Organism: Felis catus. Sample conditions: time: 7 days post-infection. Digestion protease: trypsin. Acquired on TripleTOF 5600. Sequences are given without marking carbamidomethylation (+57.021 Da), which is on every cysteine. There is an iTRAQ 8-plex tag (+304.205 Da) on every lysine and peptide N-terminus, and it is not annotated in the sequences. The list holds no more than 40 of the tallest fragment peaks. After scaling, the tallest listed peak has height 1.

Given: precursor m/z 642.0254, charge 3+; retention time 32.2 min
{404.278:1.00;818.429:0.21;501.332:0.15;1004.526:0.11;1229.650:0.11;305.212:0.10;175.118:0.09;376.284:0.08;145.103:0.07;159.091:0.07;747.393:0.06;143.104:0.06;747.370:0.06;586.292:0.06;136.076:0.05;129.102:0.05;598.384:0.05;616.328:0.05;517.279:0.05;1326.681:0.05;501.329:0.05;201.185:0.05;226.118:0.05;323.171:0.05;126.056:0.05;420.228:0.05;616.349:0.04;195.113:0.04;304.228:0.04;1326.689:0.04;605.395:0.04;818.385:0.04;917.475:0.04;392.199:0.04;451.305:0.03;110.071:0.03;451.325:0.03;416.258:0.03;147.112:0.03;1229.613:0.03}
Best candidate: VPPPPQSVAMAEQLR
Probability correct: 0.99
Modifications: only the fixed ones
Chemical formula: C78[13C]7H142N23[15N]O24S
Calculated mass: 1923.0555 Da
Mass error: -0.6 ppm
Explained intensity: 67%
Cleavages seen: 11 of 14
From protein: SHC-transforming protein 1 (SHC1, A0ABI7YY74)
Protein positions: 471-485
Species: Felis catus
Observed mass: 1923.054 Da
What each peak is: 175.118 (y(1)), 195.113 (int. PP), 226.118 (int. PQ), 305.212 (intact tag), 323.171 (int. PPQ), 376.284 (a(1)), 404.278 (b(1)), 416.258 (y(3)), 501.332 (b(2)), 517.279 (int. PPPPQ), 598.384 (b(3)), 616.349 (y(5)), 747.393 (y(6)), 818.429 (y(7)), 917.475 (y(8)), 1004.526 (y(9)), 1229.613 (y(11)), 1326.681 (y(12))